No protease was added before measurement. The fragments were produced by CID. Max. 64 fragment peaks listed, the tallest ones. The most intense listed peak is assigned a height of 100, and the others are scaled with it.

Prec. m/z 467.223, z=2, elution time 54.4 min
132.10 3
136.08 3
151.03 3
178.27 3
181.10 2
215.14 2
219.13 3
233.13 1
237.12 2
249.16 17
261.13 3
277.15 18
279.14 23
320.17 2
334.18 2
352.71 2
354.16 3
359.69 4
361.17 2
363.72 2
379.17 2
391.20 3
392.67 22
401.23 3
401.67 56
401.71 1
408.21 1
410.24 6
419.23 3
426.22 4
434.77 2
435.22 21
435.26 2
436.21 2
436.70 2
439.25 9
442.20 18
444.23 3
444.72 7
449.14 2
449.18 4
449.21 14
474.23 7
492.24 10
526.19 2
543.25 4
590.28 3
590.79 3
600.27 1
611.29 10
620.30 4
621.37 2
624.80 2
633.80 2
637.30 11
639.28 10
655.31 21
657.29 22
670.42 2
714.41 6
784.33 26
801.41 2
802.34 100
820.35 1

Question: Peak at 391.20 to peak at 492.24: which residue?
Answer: The difference is 101.04, which corresponds to threonine (T), residue mass 101.05.

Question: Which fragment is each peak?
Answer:
| m/z | ion |
|---|---|
| 132.10 | y1+ |
| 279.14 | y2+ |
| 442.20 | y3+ |
| 543.25 | y4+ |
| 600.27 | y5+ |
| 657.29 | y6+ |
| 820.35 | y7+ |
| 277.15 | b2+ |
| 334.18 | b3+ |
| 391.20 | b4+ |
| 492.24 | b5+ |
| 655.31 | b6+ |
| 802.34 | b7+ |
| 215.14 | y2-CH4SO+ |
| 261.13 | y2-H2O+ |
| 639.28 | y6-H2O+ |
| 474.23 | b5-H2O+ |
| 637.30 | b6-H2O+ |
| 784.33 | b7-H2O+ |
| 249.16 | a2+ |
| 435.22 | precursor-CH4SO++ |
| 136.08 | immonium Y |

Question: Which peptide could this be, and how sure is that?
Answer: IYGGTYM[Oxidation]L (prob. 99%)

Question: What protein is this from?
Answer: Rab GDP dissociation inhibitor alpha (GDI1, P31150), residues 244 to 251 (not unique: other genes encoding it, 1).